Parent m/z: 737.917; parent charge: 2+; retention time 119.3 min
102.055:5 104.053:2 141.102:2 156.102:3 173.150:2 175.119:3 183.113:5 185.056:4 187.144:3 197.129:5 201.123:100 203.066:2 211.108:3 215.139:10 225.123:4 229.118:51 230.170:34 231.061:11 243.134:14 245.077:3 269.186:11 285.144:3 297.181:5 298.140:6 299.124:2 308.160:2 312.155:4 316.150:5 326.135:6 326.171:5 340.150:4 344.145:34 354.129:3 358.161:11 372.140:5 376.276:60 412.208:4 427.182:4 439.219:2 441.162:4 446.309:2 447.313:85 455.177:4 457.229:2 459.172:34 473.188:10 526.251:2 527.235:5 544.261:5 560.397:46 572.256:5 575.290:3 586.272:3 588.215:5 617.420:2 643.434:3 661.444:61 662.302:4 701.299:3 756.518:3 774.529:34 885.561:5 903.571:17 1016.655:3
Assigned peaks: 102.06 imm(E) | 187.14 int. LT-CO | 197.13 int. LT-H2O | 201.12 a2 | 203.07 int. DD-CO | 211.11 b2-H2O | 215.14 int. LT | 225.12 int. LE-H2O | 229.12 b2 | 230.17 whole tag | 231.06 int. DD | 243.13 int. LE | 316.15 a3 | 326.14 b3-H2O | 340.15 int. DLE-H2O | 344.15 b3 | 358.16 int. DLE | 376.28 y1 | 441.16 b4-H2O | 447.31 y2 | 457.23 int. IDDL | 459.17 b4 | 473.19 int. DDLE | 544.26 a5 | 560.40 y3 | 572.26 b5 | 643.43 y4-H2O | 661.44 y4 | 701.30 b6 | 756.52 y5-H2O | 774.53 y5 | 885.56 y6-H2O | 903.57 y6 | 1016.66 y7
ID: DIDDLELTLAK[+229.1629]
How sure: firm
Share of listed intensity explained: 86% | Bonds covered: 9 of 10 | Neutral mass: 1473.819 Da

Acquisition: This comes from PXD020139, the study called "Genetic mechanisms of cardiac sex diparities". Source organism: Mus musculus. Sample details: material: heart; mixed conditions: sexes and strains or genotypes in one TMT set; fraction: 3. enzyme=trypsin. Data were collected with HCD fragmentation on Q Exactive HF.